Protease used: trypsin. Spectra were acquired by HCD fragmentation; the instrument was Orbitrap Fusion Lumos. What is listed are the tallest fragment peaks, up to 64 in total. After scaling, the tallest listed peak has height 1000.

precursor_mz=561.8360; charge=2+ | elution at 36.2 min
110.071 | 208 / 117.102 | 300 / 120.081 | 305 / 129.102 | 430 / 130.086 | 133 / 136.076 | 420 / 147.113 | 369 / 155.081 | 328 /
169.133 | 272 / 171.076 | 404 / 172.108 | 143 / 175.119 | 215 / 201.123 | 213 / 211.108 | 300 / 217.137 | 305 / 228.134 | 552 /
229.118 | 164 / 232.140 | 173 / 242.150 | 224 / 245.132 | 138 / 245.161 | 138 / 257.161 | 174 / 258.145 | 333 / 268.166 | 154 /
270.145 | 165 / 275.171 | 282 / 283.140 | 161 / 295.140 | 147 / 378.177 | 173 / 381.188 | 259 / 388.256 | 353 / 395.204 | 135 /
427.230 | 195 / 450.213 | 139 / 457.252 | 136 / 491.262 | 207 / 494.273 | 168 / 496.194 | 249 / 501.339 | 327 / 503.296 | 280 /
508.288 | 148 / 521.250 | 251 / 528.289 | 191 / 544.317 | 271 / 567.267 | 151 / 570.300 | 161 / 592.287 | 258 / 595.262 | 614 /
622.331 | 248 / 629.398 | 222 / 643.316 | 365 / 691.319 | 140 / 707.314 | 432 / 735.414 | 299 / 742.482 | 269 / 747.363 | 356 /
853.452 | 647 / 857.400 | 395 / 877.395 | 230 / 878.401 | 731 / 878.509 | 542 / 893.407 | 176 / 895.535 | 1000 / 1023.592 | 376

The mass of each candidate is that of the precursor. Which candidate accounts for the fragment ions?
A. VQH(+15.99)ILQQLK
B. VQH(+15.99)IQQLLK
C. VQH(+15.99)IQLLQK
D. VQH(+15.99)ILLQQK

Option C: VQH(+15.99)IQLLQK.

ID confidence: 90%
Explained peaks:
m/z 110.071: Imm-H
m/z 129.102: y1-H2O
m/z 130.086: y1-NH3
m/z 147.113: y1
m/z 211.108: b2-NH3
m/z 228.134: b2
m/z 257.161: y2-H2O
m/z 258.145: y2-NH3
m/z 275.171: y2
m/z 381.188: b3
m/z 388.256: y3
m/z 395.204: internal-QH(+15.99)I
m/z 494.273: b4
m/z 501.339: y4
m/z 508.288: internal-H(+15.99)IQL
m/z 622.331: b5
m/z 629.398: y5
m/z 735.414: b6
m/z 742.482: y6
m/z 878.509: y7-NH3
m/z 895.535: y7
m/z 1023.592: y8